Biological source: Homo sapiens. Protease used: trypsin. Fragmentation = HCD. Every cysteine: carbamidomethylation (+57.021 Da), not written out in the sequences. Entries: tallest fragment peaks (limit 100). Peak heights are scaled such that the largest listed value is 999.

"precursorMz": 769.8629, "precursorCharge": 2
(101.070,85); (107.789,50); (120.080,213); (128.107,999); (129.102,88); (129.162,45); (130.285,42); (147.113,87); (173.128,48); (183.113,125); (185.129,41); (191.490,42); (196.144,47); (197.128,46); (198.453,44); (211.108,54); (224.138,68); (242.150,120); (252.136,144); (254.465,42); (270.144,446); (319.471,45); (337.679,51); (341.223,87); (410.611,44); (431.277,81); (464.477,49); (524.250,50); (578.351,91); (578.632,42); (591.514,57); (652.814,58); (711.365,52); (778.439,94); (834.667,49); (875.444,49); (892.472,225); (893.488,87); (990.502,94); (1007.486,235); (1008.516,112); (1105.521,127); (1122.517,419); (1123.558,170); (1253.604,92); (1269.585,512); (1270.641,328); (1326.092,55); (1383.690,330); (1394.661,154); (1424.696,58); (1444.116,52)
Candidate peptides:
1. [Acetyl]-INFDDNAEFRQK: 0.99
Elemental formula: C67H99N19O23 | Calculated mass: 1537.7161 Da | Precursor mass error: -3.2 ppm | Bond coverage: 7 of 11 | Protein: Succinate--CoA ligase [GDP-forming] subunit beta, mitochondrial (SUCLG2, Q96I99) | Measured neutral mass: 1537.711 Da | Residues the ladder does not order: I1-N2, N6-E8, R10-Q11
Ions assigned:
| m/z | ion |
|---|---|
| 128.11 | a1 |
| 1269.59 | y10 |
| 270.14 | b2 |
| 1122.52 | y9 |
| 1007.49 | y8 |
| 892.47 | y7 |
| 120.08 | imm(F) |
| 252.14 | b2-18 |
| 242.15 | a2 |
| 578.35 | y4 |
| 129.10 | y1-18 |
| 147.11 | y1 |
| 101.07 | imm(Q) |
| 431.28 | y3 |
| 875.44 | y7-17 |